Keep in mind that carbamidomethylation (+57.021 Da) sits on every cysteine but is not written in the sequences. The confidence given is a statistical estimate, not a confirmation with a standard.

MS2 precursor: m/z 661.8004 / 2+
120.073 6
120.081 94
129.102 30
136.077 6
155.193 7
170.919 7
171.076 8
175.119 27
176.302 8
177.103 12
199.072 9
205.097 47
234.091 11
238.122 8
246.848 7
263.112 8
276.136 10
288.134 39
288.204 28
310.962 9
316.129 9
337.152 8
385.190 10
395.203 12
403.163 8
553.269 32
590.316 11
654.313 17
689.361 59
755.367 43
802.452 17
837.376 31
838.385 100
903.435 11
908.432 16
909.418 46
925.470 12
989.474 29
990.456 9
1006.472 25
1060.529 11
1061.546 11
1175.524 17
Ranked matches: {"FGESFTTGTTM(+15.99)K": 0.99}
Modified residues: oxidation on M11
Elemental formula: C57H87N13O21S
Monoisotopic mass: 1321.5860 Da
Precursor mass error: +0.2 ppm
Explained intensity: 40%
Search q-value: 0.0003
Species: Trichoplusia ni
Neutral mass: 1321.586 Da
Labelled peaks: 120.081 [imm F], 129.102 [y1-H2O], 177.103 [a2], 205.097 [b2], 316.129 [b3-H2O], 395.203 [y3], 403.163 [b4-H2O], 553.269 [y5], 590.316 [y6-CH4SO], 654.313 [y6], 755.367 [y7], 925.470 [y9-CH4SO], 989.474 [y9], 1175.524 [y11]

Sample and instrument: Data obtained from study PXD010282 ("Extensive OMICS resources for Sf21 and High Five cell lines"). Species in the dataset: Spodoptera frugiperda and Trichoplusia ni. Sample details: strain: High Five; material: cells; extract: tryptic peptides, high pH reversed-phase prefractionated; method: MaxQuant Andromeda peak list, HCD FTMS. The protease used was trypsin. Fragments with a clear isotope pattern were recalculated as singly charged ions.